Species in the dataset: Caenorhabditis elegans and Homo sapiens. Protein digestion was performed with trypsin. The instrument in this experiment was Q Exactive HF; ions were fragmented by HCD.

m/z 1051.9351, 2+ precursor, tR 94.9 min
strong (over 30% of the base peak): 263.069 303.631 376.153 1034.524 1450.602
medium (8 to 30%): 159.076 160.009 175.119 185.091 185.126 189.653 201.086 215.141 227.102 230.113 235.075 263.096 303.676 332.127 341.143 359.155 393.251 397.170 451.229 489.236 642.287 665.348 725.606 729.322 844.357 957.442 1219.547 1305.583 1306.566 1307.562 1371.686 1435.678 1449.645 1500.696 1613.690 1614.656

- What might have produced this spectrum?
  SAAEMYGSSFDLDYDFQ[+0.9840]R
Chance of being right: 98%

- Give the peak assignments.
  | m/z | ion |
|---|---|
| 1450.602 | y(12) |
| 729.322 | y(5) |
| 159.076 | b(2) |
| 230.113 | b(3) |
| 1613.690 | y(13) |
| 359.155 | b(4) |
| 341.143 | b(4)-H2O |
| 175.119 | y(1) |
| 1307.562 | y(10) iso1 |
| 1219.547 | y(9) |
| 332.127 | int AEM |
| 1306.566 | y(10) |
| 844.357 | y(6) |
| 451.229 | y(3) |
| 957.442 | y(7) |

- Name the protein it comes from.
  Isoform C1 of Heterogeneous nuclear ribonucleoproteins C1/C2 (HNRNPC, P07910-2, Homo sapiens), residues 100 to 117.

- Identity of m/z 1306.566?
  m/z 1306.566: y(10), the last 10 residues (SFDLDYDFQR), charge 1+.

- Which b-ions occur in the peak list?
  b2, b3 and b4.